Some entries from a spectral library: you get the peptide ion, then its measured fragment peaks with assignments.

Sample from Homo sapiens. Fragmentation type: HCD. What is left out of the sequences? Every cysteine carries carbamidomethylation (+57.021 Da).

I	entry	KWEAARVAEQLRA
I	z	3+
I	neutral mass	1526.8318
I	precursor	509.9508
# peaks
1. 101.071(58) "immonium Q"
2. 101.108(38) "a1"
3. 102.055(38) "immonium E"
4. 106.050(271)
5. 110.072(87)
6. 112.087(48) "immonium R-NH3"
7. 115.087(69)
8. 120.081(461)
9. 129.102(659)
10. 130.065(155)
11. 132.081(46)
12. 136.076(67)
13. 139.087(106)
14. 151.087(32)
15. 157.061(69)
16. 159.092(280) "immonium W"
17. 163.054(80)
18. 170.060(125)
19. 172.071(37)
20. 173.092(51)
21. 184.073(56)
22. 185.092(37)
23. 186.124(39)
24. 191.048(102)
25. 192.033(40)
26. 209.059(103)
27. 211.119(31)
28. 216.102(47)
29. 229.129(62) "y2-NH3"
30. 244.093(35)
31. 256.129(34)
32. 270.160(58)
33. 298.155(66) "b2-NH3"
34. 316.129(58) "internal-WE"
35. 351.180(82)
36. 369.191(35)
37. 484.738(88)
38. 487.299(89) "y4"
39. 493.252(158)
40. 504.276(50) "precursor-NH3 3+"
41. 507.296(109) "y9 2+"
42. 518.268(32)
43. 520.277(47)
44. 528.789(120)
45. 542.817(257) "y10 2+"
46. 562.812(33)
47. 571.817(184)
48. 598.330(93) "y5-H2O"
49. 607.336(596) "y11 2+"
50. 616.342(56) "y5"
51. 655.851(39)
52. 664.857(379)
53. 683.349(38)
54. 687.378(115) "y6"
55. 691.864(41) "y12-NH3 2+"
56. 700.375(999) "y12 2+"
57. 705.367(61)
58. 786.447(102) "y7"
59. 855.431(36)
60. 913.452(50)
61. 925.522(31) "y8-NH3"
62. 985.492(39)
63. 996.558(37) "y9-NH3"
64. 1067.599(40) "y10-NH3"
Confidence: 99%

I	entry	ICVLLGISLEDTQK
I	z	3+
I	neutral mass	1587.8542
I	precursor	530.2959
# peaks
1. 123.081(48)
2. 129.103(40) "y1-H2O"
3. 133.087(131)
4. 143.119(734) "internal-LG-CO"
5. 147.114(78) "y1"
6. 171.114(254) "internal-LG"
7. 173.130(296) "internal-IS-CO"
8. 177.113(67)
9. 199.182(46) "internal-LL-CO"
10. 201.125(178) "internal-IS"
11. 203.086(52)
12. 205.100(44)
13. 227.177(35) "internal-LL"
14. 240.136(46)
15. 243.135(37) "internal-LE"
16. 253.143(32)
17. 258.147(75) "y2-NH3"
18. 274.124(61) "b2"
19. 275.172(36) "y2"
20. 284.199(44) "internal-LLG"
21. 314.155(49)
22. 316.171(168)
23. 343.182(42)
24. 353.166(57)
25. 367.191(154) "y6 2+"
26. 371.176(77)
27. 373.194(66) "b3"
28. 376.222(92) "y3"
29. 401.702(38) "y7-H2O 2+"
30. 409.736(42)
31. 410.708(188) "y7 2+"
32. 418.743(38)
33. 429.258(34)
34. 458.283(40) "a4"
35. 466.250(92)
36. 484.261(125)
37. 486.279(153) "b4"
38. 486.758(34) "y9-H2O 2+"
39. 491.249(306) "y4"
40. 517.617(37)
41. 518.287(36)
42. 543.302(96) "y10-H2O 2+"
43. 552.307(56) "y10 2+"
44. 579.336(76)
45. 597.346(105)
46. 599.362(70) "b5"
47. 602.282(101) "y5-H2O"
48. 608.847(37) "y11 2+"
49. 620.292(999) "y5"
50. 628.388(39) "a6"
51. 636.358(431)
52. 656.384(119) "b6"
53. 666.370(73)
54. 684.377(35)
55. 733.377(394) "y6"
56. 749.444(66)
57. 802.397(72) "y7-H2O"
58. 818.465(73)
59. 820.409(780) "y7"
60. 836.474(42)
61. 933.498(47) "y8"
62. 990.515(319) "y9"
63. 992.510(52)
64. 1103.594(59) "y10"
Confidence: 99%

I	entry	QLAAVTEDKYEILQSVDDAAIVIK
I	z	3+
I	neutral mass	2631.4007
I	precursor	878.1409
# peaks
1. 129.103(183) "y1-H2O"
2. 136.076(129) "immonium Y"
3. 147.113(343) "y1"
4. 196.145(199)
5. 197.129(464)
6. 214.155(999) "a2"
7. 224.140(170) "b2-H2O"
8. 225.124(130) "b2-NH3"
9. 226.119(122)
10. 242.150(756) "b2"
11. 260.197(392) "y2"
12. 268.167(166)
13. 295.177(150) "b3-H2O"
14. 296.161(629) "b3-NH3"
15. 313.187(455) "b3"
16. 339.204(124)
17. 346.126(126) "internal-TED"
18. 355.235(110) "internal-ILQ"
19. 359.266(297) "y3"
20. 366.215(210) "b4-H2O"
21. 367.198(511) "b4-NH3"
22. 373.137(191) "internal-DDAA"
23. 384.226(177) "b4"
24. 455.298(109)
25. 465.284(144) "b5-H2O"
26. 466.268(148) "b5-NH3"
27. 472.352(104) "y4"
28. 486.218(215)
29. 536.238(121) "internal-EDKY"
30. 541.230(175)
31. 543.391(172) "y5"
32. 559.239(115)
33. 567.316(104) "b6-NH3"
34. 585.291(184)
35. 599.233(100)
36. 614.428(174) "y6"
37. 615.807(129) "b11-H2O 2+"
38. 670.274(107)
39. 729.459(127) "y7"
40. 766.332(170)
41. 800.387(105)
42. 814.415(144)
43. 827.436(117) "y8-NH3"
44. 844.478(394) "y8"
45. 943.557(182) "y9"
46. 978.488(139)
47. 992.503(123)
48. 1030.579(715) "y10"
49. 1049.533(105)
50. 1102.554(109) "b10-NH3"
51. 1120.568(153)
52. 1140.631(99) "y11-H2O"
53. 1141.616(238) "y11-NH3"
54. 1158.646(239) "y11"
55. 1230.627(135) "b11-H2O"
56. 1231.607(153) "b11-NH3"
57. 1232.605(154) "b11-NH3 isotope"
58. 1248.629(143) "b11"
59. 1271.743(130) "y12"
60. 1272.744(202) "y12 isotope"
61. 1361.712(170) "b12"
62. 1384.831(121) "y13"
63. 1513.883(152) "y14"
64. 1676.929(126) "y15"
Confidence: 99%